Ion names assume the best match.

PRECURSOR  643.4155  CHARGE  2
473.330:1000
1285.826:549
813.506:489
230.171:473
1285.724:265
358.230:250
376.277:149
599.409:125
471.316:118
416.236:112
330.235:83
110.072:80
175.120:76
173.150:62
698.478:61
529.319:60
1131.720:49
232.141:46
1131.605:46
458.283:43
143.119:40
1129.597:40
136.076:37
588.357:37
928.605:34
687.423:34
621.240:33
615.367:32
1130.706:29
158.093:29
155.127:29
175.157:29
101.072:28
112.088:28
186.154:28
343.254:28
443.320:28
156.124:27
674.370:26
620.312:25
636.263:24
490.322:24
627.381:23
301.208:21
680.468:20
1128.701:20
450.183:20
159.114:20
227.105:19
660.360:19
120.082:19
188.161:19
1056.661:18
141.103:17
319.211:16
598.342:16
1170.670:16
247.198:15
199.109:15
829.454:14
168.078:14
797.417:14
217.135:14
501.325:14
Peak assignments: 101.072 is a1; 230.171 is cleaved tag; 376.277 is y1; 473.330 is y2; 588.357 is y3; 599.409 is b3; 680.468 is b4-18; 687.423 is y4; 698.478 is b4; 813.506 is b5; 1285.826 is precursor
ID: QLK[TMT6plex]VDPK[TMT6plex] (probable, 90%)
PTMs: a TMT 6/10/11-plex tag on K3 and a TMT 6/10/11-plex tag on K7 | Theoretical neutral mass: 1284.8171 Da | Backbone bonds with an ion: 4 of 6 | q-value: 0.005 | Species: Cupriavidus necator | Measured neutral mass: 1284.816 Da | Order not fixed by the main ion series: Q1-K3

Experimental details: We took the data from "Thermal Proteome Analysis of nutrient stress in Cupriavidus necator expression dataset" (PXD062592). Species: Cupriavidus necator H16. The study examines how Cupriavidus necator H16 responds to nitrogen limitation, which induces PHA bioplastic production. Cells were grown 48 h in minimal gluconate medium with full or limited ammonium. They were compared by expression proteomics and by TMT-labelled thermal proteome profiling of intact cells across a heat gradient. Experimental condition: strain: H16; material: cells. The digest was prepared with trypsin. Analysis was carried out on Q Exactive. These are deconvoluted peaks, so an ion of higher charge, the precursor included, can appear at its 1+ m/z.